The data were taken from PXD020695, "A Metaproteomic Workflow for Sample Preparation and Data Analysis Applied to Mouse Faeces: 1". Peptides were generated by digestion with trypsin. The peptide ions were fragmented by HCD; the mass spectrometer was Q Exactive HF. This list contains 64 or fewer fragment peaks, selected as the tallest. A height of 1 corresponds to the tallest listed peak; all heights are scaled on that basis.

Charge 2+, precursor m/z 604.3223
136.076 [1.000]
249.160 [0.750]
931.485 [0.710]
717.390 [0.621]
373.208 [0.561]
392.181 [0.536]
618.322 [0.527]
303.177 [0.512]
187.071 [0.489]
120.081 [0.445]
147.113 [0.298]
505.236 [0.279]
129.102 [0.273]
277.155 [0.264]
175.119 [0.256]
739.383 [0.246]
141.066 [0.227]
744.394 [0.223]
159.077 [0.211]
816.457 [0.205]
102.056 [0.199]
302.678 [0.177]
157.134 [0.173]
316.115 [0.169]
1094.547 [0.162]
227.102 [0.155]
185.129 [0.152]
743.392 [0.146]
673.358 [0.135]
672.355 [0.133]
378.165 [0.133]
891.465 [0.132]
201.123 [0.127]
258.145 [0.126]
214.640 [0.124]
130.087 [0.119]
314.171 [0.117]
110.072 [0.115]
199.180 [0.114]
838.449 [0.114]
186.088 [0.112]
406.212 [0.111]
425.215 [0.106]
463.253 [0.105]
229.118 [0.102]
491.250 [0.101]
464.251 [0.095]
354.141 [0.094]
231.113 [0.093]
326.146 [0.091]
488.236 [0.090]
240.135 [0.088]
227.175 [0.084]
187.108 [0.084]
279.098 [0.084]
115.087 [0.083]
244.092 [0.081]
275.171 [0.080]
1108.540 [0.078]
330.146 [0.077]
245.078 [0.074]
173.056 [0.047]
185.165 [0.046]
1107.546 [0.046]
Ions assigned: 136.076: immonium Y, 249.160: a2, 931.485: y9, 717.390: y7, 392.181: b3, 618.322: y6, 303.177: y3, 505.236: y5, 277.155: b2, 175.119: y1, 816.457: y8, 1094.547: y10, 378.165: internal YDV, 201.123: internal IS, 314.171: internal DVV, 463.253: a4, 491.250: b4, 279.098: internal YD, 244.092: internal DGA, 173.056: internal DG
Proposed peptide: IYDVVISDGAR
Confidence in the match: 99%
Chemical formula: C53H86N14O18
Explained intensity: 49%
Bond coverage: 8 of 10
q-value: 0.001
Neutral mass: 1206.630 Da